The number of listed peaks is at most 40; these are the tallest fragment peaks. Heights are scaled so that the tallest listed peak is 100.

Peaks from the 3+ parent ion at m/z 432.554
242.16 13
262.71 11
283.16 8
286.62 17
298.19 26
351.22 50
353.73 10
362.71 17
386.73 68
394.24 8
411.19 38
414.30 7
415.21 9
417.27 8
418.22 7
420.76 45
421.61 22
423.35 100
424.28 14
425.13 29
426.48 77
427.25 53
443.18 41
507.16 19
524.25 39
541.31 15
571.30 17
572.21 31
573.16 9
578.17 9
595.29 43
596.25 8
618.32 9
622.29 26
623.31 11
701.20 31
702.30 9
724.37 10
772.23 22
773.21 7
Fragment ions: 283.16 y2, 411.19 y3, 524.25 y4, 262.71 y4²⁺, 595.29 y5, 298.19 y5²⁺, 724.37 y6, 362.71 y6²⁺, 425.13 b4, 572.21 b5, 286.62 b5²⁺, 701.20 b6, 351.22 b6²⁺, 772.23 b7, 386.73 b7²⁺, 443.18 b8²⁺, 394.24 y3-NH3, 353.73 y6-H2O²⁺, 507.16 b9²⁺ or y4-NH3, 426.48 parent-H2O³⁺, 573.16 b5+i, 596.25 y5+i, 702.30 b6+i, 773.21 b7+i
Candidate peptides:
* HSEAFEALQQK(+8.01) (very strong, 99%)
Molecular formula: C50[13C]6H86N14[15N]2O19; Monoisotopic mass: 1294.6397 Da; Explained intensity: 63%; Cleavages seen: 6 of 10; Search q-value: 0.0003; Order not shown by the fragments: H1-A4, Q10-K11

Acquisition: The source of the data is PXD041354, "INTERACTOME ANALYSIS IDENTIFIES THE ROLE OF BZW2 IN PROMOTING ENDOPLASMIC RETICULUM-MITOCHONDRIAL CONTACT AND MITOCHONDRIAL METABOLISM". The sample analysed here came from Homo sapiens. Proteins were cut into peptides with trypsin. Spectra were acquired by CID fragmentation; the instrument was Orbitrap Fusion. Fragments were measured at unit resolution, so match them within 0.5 m/z.